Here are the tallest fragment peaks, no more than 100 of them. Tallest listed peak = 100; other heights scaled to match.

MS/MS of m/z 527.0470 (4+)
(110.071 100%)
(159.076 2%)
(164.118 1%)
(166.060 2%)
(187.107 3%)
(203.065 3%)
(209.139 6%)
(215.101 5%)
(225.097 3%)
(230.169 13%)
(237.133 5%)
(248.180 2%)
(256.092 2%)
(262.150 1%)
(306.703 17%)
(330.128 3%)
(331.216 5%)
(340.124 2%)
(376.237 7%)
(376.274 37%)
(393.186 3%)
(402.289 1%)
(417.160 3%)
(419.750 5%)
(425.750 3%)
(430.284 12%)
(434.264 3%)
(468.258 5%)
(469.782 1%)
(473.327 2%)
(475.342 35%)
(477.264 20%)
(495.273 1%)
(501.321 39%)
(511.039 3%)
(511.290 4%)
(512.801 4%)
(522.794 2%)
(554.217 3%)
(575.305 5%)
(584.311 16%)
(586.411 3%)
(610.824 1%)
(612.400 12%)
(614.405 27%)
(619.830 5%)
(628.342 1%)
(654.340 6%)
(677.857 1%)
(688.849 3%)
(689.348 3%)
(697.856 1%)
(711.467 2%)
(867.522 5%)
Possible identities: {"(+229.16)-TVAIHSDVDAS(-18.01)SVHVK(+229.16)": "75%", "(+229.16)-TVAIHSDVDASS(-18.01)VHVK(+229.16)": "10%"}
The site of the modification is ambiguous.
Measured neutral mass: 2104.159 Da
Matched peaks for the leading candidate: 110.071 (imm. H) | 187.107 (int SV) | 203.065 (int SD) | 209.139 (int VH-CO) | 215.101 (int DV) | 225.097 (int HS) | 230.169 (cleaved tag) | 237.133 (int VH) | 256.092 (int DAS(-18.01)) | 306.703 (y3++) | 330.128 (int DVD) | 331.216 (b1) | 340.124 (int HSD) | 376.237 (b5++) | 376.274 (y1) | 393.186 (int S(-18.01)SVH) | 402.289 (a2) | 417.160 (int SDVD) | 419.750 (b6++) | 425.750 (y6-NH3++) | 430.284 (b2) | 434.264 (y6++) | 468.258 (b7-H2O++) | 469.782 (y7++) | 473.327 (a3) | 475.342 (y2) | 477.264 (b7++) | 501.321 (b3) | 522.794 (precursor-NH3++++) | 575.305 (b9-H2O++) | 584.311 (b9++) | 586.411 (a4) | 610.824 (b10-H2O++) | 612.400 (y3) | 614.405 (b4) | 619.830 (b10++) | 654.340 (b11++) | 677.857 (y11++) | 688.849 (b12-H2O++) | 689.348 (b12-H2O++ 13C) | 697.856 (b12++) | 711.467 (y4) | 867.522 (y6)

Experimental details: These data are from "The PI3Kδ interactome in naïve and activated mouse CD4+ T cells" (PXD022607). The analysed material came from Mus musculus. The sample: material: CD4+ T cell blasts; extract: streptavidin affinity purification; mixed: p110δ-AviTag vs control pull-down, unstimulated vs TCR-stimulated. Proteolysis: trypsin. Precursors were fragmented using HCD; instrument: Q Exactive Plus.